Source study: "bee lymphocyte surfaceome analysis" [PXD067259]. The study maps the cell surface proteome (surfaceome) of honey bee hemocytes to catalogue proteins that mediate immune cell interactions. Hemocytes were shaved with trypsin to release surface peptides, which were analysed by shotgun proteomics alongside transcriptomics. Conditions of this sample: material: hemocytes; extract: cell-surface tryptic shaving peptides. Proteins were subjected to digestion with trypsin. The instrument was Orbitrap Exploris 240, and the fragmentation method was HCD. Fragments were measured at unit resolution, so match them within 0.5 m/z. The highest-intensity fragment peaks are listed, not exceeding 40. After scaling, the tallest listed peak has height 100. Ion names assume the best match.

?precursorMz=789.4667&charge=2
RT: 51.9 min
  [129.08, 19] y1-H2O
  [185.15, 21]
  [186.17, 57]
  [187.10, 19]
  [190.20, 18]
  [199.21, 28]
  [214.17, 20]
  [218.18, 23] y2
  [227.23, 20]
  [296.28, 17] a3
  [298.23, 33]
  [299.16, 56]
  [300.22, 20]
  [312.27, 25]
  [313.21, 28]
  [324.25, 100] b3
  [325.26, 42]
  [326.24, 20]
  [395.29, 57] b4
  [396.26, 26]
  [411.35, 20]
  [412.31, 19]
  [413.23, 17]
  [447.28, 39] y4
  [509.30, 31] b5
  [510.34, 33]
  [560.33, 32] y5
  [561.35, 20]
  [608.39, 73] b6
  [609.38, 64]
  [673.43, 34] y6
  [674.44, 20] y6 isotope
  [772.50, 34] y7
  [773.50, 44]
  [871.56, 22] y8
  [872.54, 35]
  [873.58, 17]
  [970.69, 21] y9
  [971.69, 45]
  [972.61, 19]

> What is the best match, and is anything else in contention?
[-17.0265]-QVLANVVVVLLNDAK, 99%

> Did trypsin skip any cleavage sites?
Zero missed sites.